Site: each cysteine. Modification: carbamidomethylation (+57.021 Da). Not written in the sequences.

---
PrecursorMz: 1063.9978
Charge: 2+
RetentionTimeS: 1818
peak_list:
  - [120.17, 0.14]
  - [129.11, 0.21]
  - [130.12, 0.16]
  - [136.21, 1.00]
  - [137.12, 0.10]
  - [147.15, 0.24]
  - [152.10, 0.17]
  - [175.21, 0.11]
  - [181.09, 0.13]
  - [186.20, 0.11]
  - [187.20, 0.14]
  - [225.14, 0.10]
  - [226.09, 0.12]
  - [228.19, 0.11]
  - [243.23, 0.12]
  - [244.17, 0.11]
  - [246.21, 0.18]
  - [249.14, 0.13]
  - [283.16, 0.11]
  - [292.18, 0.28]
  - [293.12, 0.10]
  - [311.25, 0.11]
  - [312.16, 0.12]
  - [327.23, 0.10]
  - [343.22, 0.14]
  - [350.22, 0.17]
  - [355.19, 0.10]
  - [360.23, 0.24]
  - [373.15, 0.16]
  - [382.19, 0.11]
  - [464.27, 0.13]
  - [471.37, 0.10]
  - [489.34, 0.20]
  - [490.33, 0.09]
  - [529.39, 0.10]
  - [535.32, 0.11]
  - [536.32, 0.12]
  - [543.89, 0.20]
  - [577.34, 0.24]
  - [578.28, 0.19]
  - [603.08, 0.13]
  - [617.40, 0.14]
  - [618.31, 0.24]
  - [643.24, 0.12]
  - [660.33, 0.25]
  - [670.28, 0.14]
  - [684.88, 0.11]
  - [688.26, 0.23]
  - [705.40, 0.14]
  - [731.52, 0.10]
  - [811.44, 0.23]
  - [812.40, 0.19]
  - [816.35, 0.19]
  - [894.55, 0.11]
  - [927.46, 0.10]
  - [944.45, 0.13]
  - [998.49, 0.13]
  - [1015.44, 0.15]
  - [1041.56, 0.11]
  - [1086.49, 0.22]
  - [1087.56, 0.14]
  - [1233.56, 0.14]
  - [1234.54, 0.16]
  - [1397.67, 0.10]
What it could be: {"YGENSHQQAAFYIEENVK": "high, 99%"}
Molecular formula: C94H135N25O32
Precursor error: +5.0 ppm
Bond coverage: 14 of 17
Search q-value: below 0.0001
Protein match: Bifunctional purine biosynthesis protein PurH (purH, Q8X611)
Protein's organism: Escherichia coli
Neutral mass: 2125.981 Da
Annotated peaks: a6+ 660.33 | y5+ 618.31 | y1+ 147.15 | y3+ 360.23 | b6+ 688.26 | b10+ 1086.49 | y1-H2O+ 129.11 | b10++ 543.89 | y4+ 489.34 | b7+ 816.35 | y2+ 246.21 | b3+ 350.22 | b9+ 1015.44 | b6-H2O+ 670.28 | b11+ 1233.56 | b10+ isotope 1087.56 | immonium F 120.17 | y3-NH3+ 343.22 | b11++ 617.40 | b8+ 944.45 | b4+ 464.27 | b9-NH3+ 998.49 | y2-H2O+ 228.19 | y8+ 1041.56 | y7+ 894.55 | b8-NH3+ 927.46 | y6+ 731.52

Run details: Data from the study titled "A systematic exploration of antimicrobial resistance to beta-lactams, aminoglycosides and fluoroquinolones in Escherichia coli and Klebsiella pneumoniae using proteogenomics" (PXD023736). Sample source (organism): Escherichia coli. Sample conditions: material: cell pellet; medium: Mueller-Hinton II broth; time: overnight culture. Proteolysis: trypsin. Spectra from Orbitrap Fusion Lumos, fragmentation method HCD. Low-resolution MS/MS; allow 0.5 m/z on fragment masses.